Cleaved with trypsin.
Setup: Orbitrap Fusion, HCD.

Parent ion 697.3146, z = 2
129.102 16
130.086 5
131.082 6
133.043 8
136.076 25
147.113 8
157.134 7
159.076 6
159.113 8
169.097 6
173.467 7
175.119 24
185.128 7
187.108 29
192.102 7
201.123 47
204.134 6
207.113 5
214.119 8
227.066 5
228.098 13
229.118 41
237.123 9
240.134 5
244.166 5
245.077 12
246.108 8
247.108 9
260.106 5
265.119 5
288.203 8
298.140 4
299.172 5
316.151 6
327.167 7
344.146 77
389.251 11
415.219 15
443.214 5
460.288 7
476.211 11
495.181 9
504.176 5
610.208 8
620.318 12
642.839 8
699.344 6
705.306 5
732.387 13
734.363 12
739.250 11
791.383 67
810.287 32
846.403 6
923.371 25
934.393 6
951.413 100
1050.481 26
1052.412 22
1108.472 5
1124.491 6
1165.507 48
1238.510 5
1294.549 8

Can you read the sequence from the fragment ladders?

The uncharged mass of the precursor at m/z 697.3146 (2+) is 1392.615 Da.

Reading the y ions from the C-terminus, with water plus a proton (19.018) as the start:
y1 175.119: +156.101 = R
y2 288.203: +113.084 = L/I
y3 389.251: +101.048 = T
y4 460.288: +71.037 = A
y5 620.318: +160.030 = C(+57.02)
y6 734.363: +114.045 = N
y7 791.383: +57.020 = G
y8 951.413: +160.030 = C(+57.02)
y9 1050.481: +99.068 = V
y10 1165.507: +115.026 = D
y11 1294.549: +129.042 = E
From the final y ion to the full peptide (MH+): 99.07 = V

The b ions, taken from the N-terminus, build up from a proton (1.007):
b2 229.118: +228.111 = tentatively D + L/I, or E + V, or M + P, order unknown
b3 344.146: +115.028 = D
b4 443.214: +99.068 = V

The matched peptide reads VEDVC[+57.0215]GNC[+57.0215]ATLR and has a calculated mass of 1392.613 Da. Caveat: nothing in these steps tells L from I.

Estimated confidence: 99%
Peak labels: 133.043 is imm(C(cam)), 175.119 is y1, 201.123 is a2, 227.066 is internal ED-H2O, 229.118 is b2, 245.077 is internal ED, 260.106 is internal VC[+57.0215], 288.203 is y2, 316.151 is a3, 344.146 is b3, 389.251 is y3, 415.219 is a4, 443.214 is b4, 460.288 is y4, 476.211 is y8 2+, 504.176 is internal EDVC[+57.0215], 620.318 is y5, 734.363 is y6, 791.383 is y7, 934.393 is y8-NH3, 951.413 is y8, 1050.481 is y9, 1165.507 is y10, 1294.549 is y11